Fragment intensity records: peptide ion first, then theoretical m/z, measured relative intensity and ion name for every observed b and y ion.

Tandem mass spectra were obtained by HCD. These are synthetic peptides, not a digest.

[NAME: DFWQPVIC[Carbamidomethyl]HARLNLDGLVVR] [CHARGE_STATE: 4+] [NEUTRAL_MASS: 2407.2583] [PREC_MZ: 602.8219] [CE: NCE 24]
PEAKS
mz 611.349 abund 1.00 "y16³⁺"; mz 916.520 abund 0.29 "y16²⁺"; mz 716.062 abund 0.26 "y18³⁺"; mz 263.103 abund 0.14 "b2"; mz 654.035 abund 0.07 "y17³⁺"; mz 449.182 abund 0.07 "b3"; mz 818.459 abund 0.06 "y14²⁺"; mz 761.917 abund 0.04 "y13²⁺"
mz 584.300 abund 0.03 "b14³⁺"; mz 543.361 abund 0.03 "y5"; mz 681.902 abund 0.02 "y12²⁺"; mz 577.241 abund 0.02 "b4"; mz 545.975 abund 0.02 "y14³⁺"; mz 613.372 abund 0.02 "y11²⁺"; mz 867.993 abund 0.02 "y15²⁺"; mz 578.998 abund 0.02 "y15³⁺"
mz 658.388 abund 0.01 "y6"; mz 373.256 abund 0.01 "y3"; mz 175.119 abund 0.01 "y1"
END

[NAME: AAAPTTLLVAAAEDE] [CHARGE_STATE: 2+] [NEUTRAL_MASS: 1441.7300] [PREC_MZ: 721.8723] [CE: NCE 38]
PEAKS
mz 263.087 abund 1.00 "y2"; mz 148.060 abund 0.65 "y1"; mz 143.081 abund 0.61 "b2"; mz 214.119 abund 0.37 "b3"; mz 739.435 abund 0.20 "b8"; mz 626.351 abund 0.17 "b7"; mz 838.503 abund 0.12 "b9"; mz 392.130 abund 0.11 "y3"
mz 463.167 abund 0.09 "y4"; mz 605.241 abund 0.06 "y6"; mz 909.540 abund 0.06 "b10"; mz 534.204 abund 0.05 "y5"; mz 513.267 abund 0.05 "b6"; mz 980.578 abund 0.03 "b11"; mz 311.171 abund 0.03 "b4"; mz 704.310 abund 0.01 "y7"
mz 412.219 abund 0.01 "b5"
END

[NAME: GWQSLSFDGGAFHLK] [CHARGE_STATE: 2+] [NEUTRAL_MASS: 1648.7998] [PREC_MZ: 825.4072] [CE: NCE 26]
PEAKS
mz 1078.532 abund 1.00 "y10"; mz 844.431 abund 0.47 "y8"; mz 1278.648 abund 0.43 "y12"; mz 991.500 abund 0.34 "y9"; mz 729.404 abund 0.33 "y7"; mz 244.108 abund 0.33 "b2"; mz 703.857 abund 0.27 "y13²⁺"; mz 1191.616 abund 0.24 "y11"
mz 372.167 abund 0.21 "b3"; mz 147.113 abund 0.21 "y1"; mz 459.199 abund 0.21 "b4"; mz 672.383 abund 0.16 "y6"; mz 1390.617 abund 0.13 "b13"
END

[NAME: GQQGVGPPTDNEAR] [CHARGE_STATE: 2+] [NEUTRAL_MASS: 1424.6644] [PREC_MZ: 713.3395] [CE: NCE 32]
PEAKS
mz 956.443 abund 1.00 "y9"; mz 899.422 abund 0.54 "y8"; mz 1112.533 abund 0.24 "y11"; mz 186.087 abund 0.23 "b2"; mz 450.215 abund 0.18 "y8²⁺"; mz 489.242 abund 0.13 "y4"; mz 802.369 abund 0.12 "y7"; mz 1055.512 abund 0.10 "y10"
mz 371.167 abund 0.10 "b4"; mz 470.236 abund 0.08 "b5"; mz 246.156 abund 0.07 "y2"; mz 314.146 abund 0.07 "b3"; mz 478.725 abund 0.04 "y9²⁺"; mz 1240.592 abund 0.04 "y12"; mz 175.119 abund 0.04 "y1"; mz 705.316 abund 0.03 "y6"
mz 527.257 abund 0.03 "b6"; mz 620.799 abund 0.03 "y12²⁺"; mz 604.269 abund 0.03 "y5"; mz 528.259 abund 0.02 "y10²⁺"; mz 375.199 abund 0.01 "y3"; mz 401.688 abund 0.01 "y7²⁺"; mz 624.310 abund 0.01 "b7"; mz 1180.523 abund 0.01 "b12"
mz 556.770 abund 0.01 "y11²⁺"
END

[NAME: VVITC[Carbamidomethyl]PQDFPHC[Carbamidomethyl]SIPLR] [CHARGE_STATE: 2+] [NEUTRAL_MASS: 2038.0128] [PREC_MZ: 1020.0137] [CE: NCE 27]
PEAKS
mz 1466.721 abund 1.00 "y12"; mz 979.514 abund 0.68 "y8"; mz 733.864 abund 0.55 "y12²⁺"; mz 385.256 abund 0.53 "y3"; mz 864.403 abund 0.51 "y14²⁺"; mz 920.945 abund 0.43 "y15²⁺"; mz 199.144 abund 0.43 "b2"; mz 1126.583 abund 0.36 "y9"
mz 813.879 abund 0.32 "y13²⁺"; mz 1241.609 abund 0.18 "y10"; mz 413.276 abund 0.17 "b4"; mz 312.228 abund 0.17 "b3"; mz 1626.752 abund 0.16 "y13"; mz 585.372 abund 0.14 "y5"; mz 1727.799 abund 0.13 "y14"; mz 1654.772 abund 0.13 "b14"
mz 573.307 abund 0.12 "b5"; mz 745.403 abund 0.11 "y6"; mz 498.340 abund 0.08 "y4"; mz 913.445 abund 0.08 "b8"; mz 175.119 abund 0.07 "y1"; mz 1369.668 abund 0.07 "y11"; mz 970.479 abund 0.06 "y16²⁺"; mz 882.461 abund 0.06 "y7"
mz 1060.513 abund 0.06 "b9"; mz 1294.625 abund 0.05 "b11"; mz 1454.656 abund 0.04 "b12"; mz 1541.688 abund 0.04 "b13"
END

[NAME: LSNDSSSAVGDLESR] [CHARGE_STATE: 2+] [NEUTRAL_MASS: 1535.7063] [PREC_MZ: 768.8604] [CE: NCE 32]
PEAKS
mz 676.326 abund 1.00 "y6"; mz 1020.496 abund 0.65 "y10"; mz 933.464 abund 0.63 "y9"; mz 775.394 abund 0.60 "y7"; mz 1107.528 abund 0.53 "y11"; mz 846.432 abund 0.47 "y8"; mz 504.278 abund 0.44 "y4"; mz 262.151 abund 0.30 "y2"
mz 1222.555 abund 0.26 "y12"; mz 201.123 abund 0.14 "b2"; mz 1336.598 abund 0.14 "y13"; mz 430.193 abund 0.12 "b4"; mz 619.305 abund 0.10 "y5"; mz 1423.630 abund 0.09 "y14"; mz 391.194 abund 0.09 "y3"; mz 175.119 abund 0.08 "y1"
mz 517.225 abund 0.04 "b5"; mz 315.166 abund 0.03 "b3"; mz 762.326 abund 0.01 "b8"; mz 691.289 abund 0.01 "b7"
END

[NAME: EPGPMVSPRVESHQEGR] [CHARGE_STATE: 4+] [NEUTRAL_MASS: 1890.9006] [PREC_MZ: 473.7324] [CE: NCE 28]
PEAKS
mz 460.904 abund 1.00 "y12³⁺"; mz 641.318 abund 0.93 "y11²⁺"; mz 427.881 abund 0.90 "y11³⁺"; mz 690.853 abund 0.79 "y12²⁺"; mz 504.584 abund 0.73 "y13³⁺"; mz 756.373 abund 0.56 "y13²⁺"; mz 555.942 abund 0.53 "y15³⁺"; mz 597.802 abund 0.33 "y10²⁺"
mz 181.095 abund 0.32 "y3²⁺"; mz 536.935 abund 0.31 "y14³⁺"; mz 489.242 abund 0.20 "y4"; mz 357.170 abund 0.13 "y6²⁺"; mz 398.871 abund 0.12 "y10³⁺"; mz 361.183 abund 0.10 "y3"; mz 232.140 abund 0.07 "y2"; mz 313.654 abund 0.05 "y5²⁺"
mz 713.333 abund 0.03 "y6"; mz 471.225 abund 0.03 "y8²⁺"; mz 175.119 abund 0.01 "y1"; mz 626.300 abund 0.01 "y5"; mz 588.293 abund 0.01 "y16³⁺"; mz 833.410 abund 0.01 "y15²⁺"; mz 245.124 abund 0.01 "y4²⁺"; mz 511.249 abund 0.01 "b14³⁺"
mz 549.276 abund 0.01 "y9²⁺"; mz 227.103 abund 0.01 "b2"
END

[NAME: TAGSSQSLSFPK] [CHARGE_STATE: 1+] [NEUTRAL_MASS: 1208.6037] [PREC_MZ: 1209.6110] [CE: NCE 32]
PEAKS
mz 244.166 abund 1.00 "y2"; mz 478.266 abund 0.76 "y4"; mz 678.382 abund 0.53 "y6"; mz 591.350 abund 0.37 "y5"; mz 391.234 abund 0.37 "y3"; mz 819.384 abund 0.31 "b9"; mz 619.268 abund 0.28 "b7"; mz 1037.526 abund 0.26 "y10"
mz 532.236 abund 0.26 "b6"; mz 732.352 abund 0.23 "b8"; mz 966.453 abund 0.19 "b10"; mz 893.473 abund 0.17 "y8"; mz 317.146 abund 0.16 "b4"; mz 806.441 abund 0.14 "y7"; mz 980.505 abund 0.10 "y9"; mz 404.178 abund 0.07 "b5"
mz 147.113 abund 0.07 "y1"; mz 1108.563 abund 0.06 "y11"; mz 230.114 abund 0.05 "b3"; mz 173.092 abund 0.05 "b2"
END

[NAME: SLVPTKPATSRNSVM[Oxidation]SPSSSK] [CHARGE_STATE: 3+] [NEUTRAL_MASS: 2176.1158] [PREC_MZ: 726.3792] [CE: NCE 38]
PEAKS
mz 201.123 abund 1.00 "b2"; mz 776.375 abund 0.51 "y15²⁺"; mz 505.262 abund 0.24 "y5"; mz 939.473 abund 0.19 "y18²⁺"; mz 321.177 abund 0.15 "y3"; mz 234.145 abund 0.13 "y2"; mz 592.294 abund 0.12 "y6"; mz 840.423 abund 0.09 "y16²⁺"
mz 147.113 abund 0.08 "y1"; mz 890.947 abund 0.08 "y17²⁺"; mz 1551.743 abund 0.07 "y15"; mz 300.192 abund 0.06 "b3"; mz 727.849 abund 0.04 "y14²⁺"; mz 408.209 abund 0.04 "y4"; mz 739.329 abund 0.04 "y7"; mz 692.330 abund 0.02 "y13²⁺"
END

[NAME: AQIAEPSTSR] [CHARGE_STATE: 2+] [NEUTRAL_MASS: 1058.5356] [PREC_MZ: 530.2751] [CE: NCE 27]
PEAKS
mz 200.103 abund 1.00 "b2"; mz 747.363 abund 0.91 "y7"; mz 860.447 abund 0.84 "y8"; mz 547.283 abund 0.74 "y5"; mz 676.326 abund 0.30 "y6"; mz 313.187 abund 0.28 "b3"; mz 513.267 abund 0.09 "b5"; mz 384.224 abund 0.09 "b4"
mz 430.727 abund 0.06 "y8²⁺"; mz 494.757 abund 0.02 "y9²⁺"; mz 450.231 abund 0.02 "y4"; mz 338.667 abund 0.01 "y6²⁺"; mz 175.119 abund 0.01 "y1"; mz 274.145 abund 0.01 "y5²⁺"; mz 262.151 abund 0.01 "y2"; mz 363.199 abund 0.01 "y3"
END

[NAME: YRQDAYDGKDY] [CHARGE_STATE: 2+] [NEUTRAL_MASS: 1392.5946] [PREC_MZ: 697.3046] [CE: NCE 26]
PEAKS
mz 606.768 abund 1.00 "b10²⁺"; mz 912.385 abund 0.46 "b7"; mz 969.406 abund 0.27 "b8"; mz 482.225 abund 0.20 "y4"; mz 797.358 abund 0.19 "b6"; mz 615.773 abund 0.15 "y10²⁺"; mz 563.257 abund 0.14 "b4"; mz 1097.501 abund 0.11 "b9"
mz 634.294 abund 0.10 "b5"; mz 549.254 abund 0.10 "b9²⁺"; mz 297.108 abund 0.09 "y2"; mz 831.352 abund 0.06 "y7"; mz 597.251 abund 0.06 "y5"; mz 425.203 abund 0.04 "y3"; mz 320.172 abund 0.02 "b2"; mz 448.230 abund 0.02 "b3"
mz 760.315 abund 0.02 "y6"; mz 416.180 abund 0.02 "y7²⁺"; mz 182.081 abund 0.02 "y1"
END

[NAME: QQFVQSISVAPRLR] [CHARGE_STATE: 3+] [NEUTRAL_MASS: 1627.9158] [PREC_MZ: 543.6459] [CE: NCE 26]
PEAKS
mz 563.838 abund 1.00 "y10²⁺"; mz 686.907 abund 0.64 "y12²⁺"; mz 499.809 abund 0.44 "y9²⁺"; mz 613.372 abund 0.41 "y11²⁺"; mz 399.751 abund 0.08 "y7²⁺"; mz 456.293 abund 0.07 "y8²⁺"; mz 257.124 abund 0.07 "b2"; mz 750.936 abund 0.04 "y13²⁺"
mz 306.701 abund 0.03 "y5²⁺"; mz 175.119 abund 0.02 "y1"; mz 541.357 abund 0.01 "y4"; mz 798.494 abund 0.01 "y7"; mz 271.182 abund 0.01 "y4²⁺"
END